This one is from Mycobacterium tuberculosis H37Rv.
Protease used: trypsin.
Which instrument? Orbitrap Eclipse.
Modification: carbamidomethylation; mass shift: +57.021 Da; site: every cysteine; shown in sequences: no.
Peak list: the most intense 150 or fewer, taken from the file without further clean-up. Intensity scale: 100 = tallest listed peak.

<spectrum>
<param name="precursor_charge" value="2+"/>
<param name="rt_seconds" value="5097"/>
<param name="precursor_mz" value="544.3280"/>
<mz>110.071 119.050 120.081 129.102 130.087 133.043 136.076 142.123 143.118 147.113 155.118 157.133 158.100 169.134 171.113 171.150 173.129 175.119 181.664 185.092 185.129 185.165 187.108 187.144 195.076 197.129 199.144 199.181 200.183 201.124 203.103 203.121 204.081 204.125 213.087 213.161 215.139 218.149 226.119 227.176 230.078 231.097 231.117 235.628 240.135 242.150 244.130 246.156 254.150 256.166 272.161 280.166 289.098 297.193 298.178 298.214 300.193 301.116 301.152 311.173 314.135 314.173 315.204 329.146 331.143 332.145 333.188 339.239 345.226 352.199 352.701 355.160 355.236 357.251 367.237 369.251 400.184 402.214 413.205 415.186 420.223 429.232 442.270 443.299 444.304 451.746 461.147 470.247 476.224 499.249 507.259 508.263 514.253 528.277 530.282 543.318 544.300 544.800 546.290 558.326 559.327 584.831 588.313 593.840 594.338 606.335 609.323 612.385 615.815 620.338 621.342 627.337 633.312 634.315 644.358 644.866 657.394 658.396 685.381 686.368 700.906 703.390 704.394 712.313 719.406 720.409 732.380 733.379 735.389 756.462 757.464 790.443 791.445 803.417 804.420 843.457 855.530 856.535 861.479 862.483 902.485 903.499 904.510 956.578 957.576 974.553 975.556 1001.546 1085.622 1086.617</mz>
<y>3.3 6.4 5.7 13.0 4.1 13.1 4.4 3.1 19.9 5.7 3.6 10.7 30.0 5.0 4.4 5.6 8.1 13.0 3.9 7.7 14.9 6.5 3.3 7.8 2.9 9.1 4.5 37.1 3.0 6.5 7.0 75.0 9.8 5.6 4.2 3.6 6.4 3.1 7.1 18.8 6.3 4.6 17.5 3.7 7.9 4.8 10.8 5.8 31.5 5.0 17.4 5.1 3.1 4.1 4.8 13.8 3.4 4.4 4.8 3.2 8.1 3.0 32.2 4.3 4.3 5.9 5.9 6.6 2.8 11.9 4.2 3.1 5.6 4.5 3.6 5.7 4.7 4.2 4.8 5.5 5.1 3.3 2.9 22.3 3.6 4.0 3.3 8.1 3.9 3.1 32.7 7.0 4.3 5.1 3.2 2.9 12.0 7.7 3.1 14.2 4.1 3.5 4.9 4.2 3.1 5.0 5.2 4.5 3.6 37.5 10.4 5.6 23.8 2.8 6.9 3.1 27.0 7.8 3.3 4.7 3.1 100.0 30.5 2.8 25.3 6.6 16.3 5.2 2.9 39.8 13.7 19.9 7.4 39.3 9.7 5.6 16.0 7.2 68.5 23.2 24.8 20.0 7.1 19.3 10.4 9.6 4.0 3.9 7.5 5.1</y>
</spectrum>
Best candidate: LLAAVLSSASR
Probability: 0.99
Mods: none
Elemental formula: C47H86N14O15
Monoisotopic mass: 1086.6397 Da
Share of listed intensity explained: 23%
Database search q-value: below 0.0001
Neutral mass: 1086.641 Da
Order not shown by the fragments: A9-S10
Peak labels: {"861.48": "y9", "620.34": "y6", "199.18": "a2", "507.26": "y5", "719.41": "y7", "862.48": "y9 isotope", "790.44": "y8", "227.18": "b2", "298.21": "b3", "175.12": "y1", "621.34": "y6 isotope", "791.45": "y8 isotope", "508.26": "y5 isotope", "720.41": "y7 isotope", "333.19": "y3", "369.25": "b4", "355.24": "int. LAAV", "420.22": "y4", "256.17": "int. LAA", "242.15": "int. AAV", "402.21": "y4-H2O", "300.19": "int. VLS", "200.18": "a2 isotope"}
Likely also present: MVLTTETVVVDKPAK [z=3] - y1 147.11, y2 218.15, b2 231.12, y3 315.20, y4 443.30, y5 558.33, y6 657.39, y7 756.46, y8 855.53, y9 956.58, y10 1085.62